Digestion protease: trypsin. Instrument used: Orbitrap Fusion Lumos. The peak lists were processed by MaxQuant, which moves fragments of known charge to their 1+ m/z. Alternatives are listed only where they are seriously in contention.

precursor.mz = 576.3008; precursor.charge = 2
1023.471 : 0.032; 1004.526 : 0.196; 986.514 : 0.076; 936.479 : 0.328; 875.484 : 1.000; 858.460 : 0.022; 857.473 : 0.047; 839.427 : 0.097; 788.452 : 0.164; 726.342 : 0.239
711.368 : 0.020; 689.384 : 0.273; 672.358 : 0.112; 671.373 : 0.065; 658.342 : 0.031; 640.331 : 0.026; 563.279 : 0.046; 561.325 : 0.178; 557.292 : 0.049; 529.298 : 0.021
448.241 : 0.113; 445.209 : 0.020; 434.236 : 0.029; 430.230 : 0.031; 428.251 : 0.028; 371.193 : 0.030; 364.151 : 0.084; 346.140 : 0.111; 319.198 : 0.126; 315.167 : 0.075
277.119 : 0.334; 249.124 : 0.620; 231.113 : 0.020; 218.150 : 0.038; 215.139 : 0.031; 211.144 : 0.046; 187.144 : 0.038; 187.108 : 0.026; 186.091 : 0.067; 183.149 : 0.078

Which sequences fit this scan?
* FESVQLETAK (99%)

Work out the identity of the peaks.
- 187.108: int(SV)
- 218.150: y2
- 249.124: a2
- 277.119: b2
- 315.167: int(SVQ)
- 319.198: y3
- 346.140: b3-H2O
- 364.151: b3
- 371.193: int(QLE)
- 428.251: int(SVQL)
- 430.230: y4-H2O
- 445.209: b4-H2O
- 448.241: y4
- 561.325: y5
- 671.373: y6-H2O
- 672.358: y6-NH3
- 689.384: y6
- 788.452: y7
- 857.473: y8-H2O
- 858.460: y8-NH3
- 875.484: y8
- 986.514: y9-H2O
- 1004.526: y9

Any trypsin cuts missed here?
None present.

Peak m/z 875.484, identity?
Peak at m/z 875.484, assigned y8: the last 8 residues (SVQLETAK), charge 1+.

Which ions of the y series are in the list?
y2, y3, y4, y5, y6, y7, y8 and y9.

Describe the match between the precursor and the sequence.
Against the calculated m/z of 576.3008, the error is 0.0 ppm.